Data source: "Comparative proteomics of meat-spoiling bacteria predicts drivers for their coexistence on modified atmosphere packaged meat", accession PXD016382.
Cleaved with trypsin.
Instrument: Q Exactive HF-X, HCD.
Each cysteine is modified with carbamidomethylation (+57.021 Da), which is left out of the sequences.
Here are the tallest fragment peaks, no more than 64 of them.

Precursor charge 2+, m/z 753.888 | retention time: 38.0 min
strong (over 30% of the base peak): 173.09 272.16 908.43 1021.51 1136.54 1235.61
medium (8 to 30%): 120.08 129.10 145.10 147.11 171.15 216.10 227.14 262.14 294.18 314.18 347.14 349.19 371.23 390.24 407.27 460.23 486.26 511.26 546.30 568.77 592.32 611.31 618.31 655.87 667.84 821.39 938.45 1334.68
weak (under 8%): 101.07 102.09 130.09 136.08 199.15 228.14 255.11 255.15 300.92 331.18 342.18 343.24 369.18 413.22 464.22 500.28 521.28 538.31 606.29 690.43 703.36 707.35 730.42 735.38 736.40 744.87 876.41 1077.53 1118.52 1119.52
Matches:
* TAVVDISNDAMKDK, probability 0.99
PTMs: none; Formula: C62H107N17O24S; Theoretical neutral mass: 1505.7396 Da; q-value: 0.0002; Observed mass: 1505.761 Da; Order taken from the database: none
Marked peaks: b_3 at 272.16; b_2 at 173.09; y_10 at 1136.54; y_8 at 908.43; y_11 at 1235.61; y_9 at 1021.51; y_12 2+ at 667.84; a_2 at 145.10; y_11 2+ at 618.31; y_1 at 147.11; y_1-H2O at 129.10; internal VVD at 314.18; b_5 at 486.26; internal VV-CO at 171.15; y_2 at 262.14; y_5 at 592.32; y_7 at 821.39; b_4 at 371.23; y_3 at 390.24; y_10 2+ at 568.77; y_9 2+ at 511.26; y_12 at 1334.68; y_10-NH3 at 1119.52; internal VV at 199.15; a_4 at 343.24; y_1-NH3 at 130.09; y_6 at 707.35; y_4 at 521.28; y_13 2+ at 703.36; y_10-H2O at 1118.52